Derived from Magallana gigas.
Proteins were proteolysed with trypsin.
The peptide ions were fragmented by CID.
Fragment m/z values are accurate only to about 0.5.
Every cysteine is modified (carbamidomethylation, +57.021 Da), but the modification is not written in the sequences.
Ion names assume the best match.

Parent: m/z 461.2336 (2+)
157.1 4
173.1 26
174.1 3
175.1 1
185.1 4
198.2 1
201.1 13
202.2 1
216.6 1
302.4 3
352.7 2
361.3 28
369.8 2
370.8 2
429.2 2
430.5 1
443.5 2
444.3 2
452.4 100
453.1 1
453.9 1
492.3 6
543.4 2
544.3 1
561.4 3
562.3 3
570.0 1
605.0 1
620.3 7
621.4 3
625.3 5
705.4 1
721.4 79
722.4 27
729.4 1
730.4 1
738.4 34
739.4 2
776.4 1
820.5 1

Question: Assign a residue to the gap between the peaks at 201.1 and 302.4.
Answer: The gap equals 101.3 and corresponds to threonine (T), which has a residue mass of 101.0.

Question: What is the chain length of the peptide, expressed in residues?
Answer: 7 residues in total.

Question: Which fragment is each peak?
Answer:
- 361.3: y2+ +WR
- 492.3: y3+ +M
- 620.3: y4+ +Q
- 721.4: y5+ +T
- 201.1: b2+ +TV
- 302.4: b3+ +T
- 561.4: b5+ +QM
- 157.1: y1-H2O+
- 173.1: a2+
- 452.4: p-H2O++
- 621.4: y4+ iso1
- 722.4: y5+ iso1

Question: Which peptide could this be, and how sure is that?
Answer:
- TVTQMWR (prob. 99%)

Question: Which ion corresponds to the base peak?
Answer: You are looking at p-H2O++ at m/z 452.4, which corresponds to the whole peptide after loss of water.

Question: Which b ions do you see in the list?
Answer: b2, b3 and b5.

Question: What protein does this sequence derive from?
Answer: methylmalonate-semialdehyde dehydrogenase (CoA acylating) (CGI_10016140, K1R252), residues 502 to 508 (not unique: other genes encoding it, 7).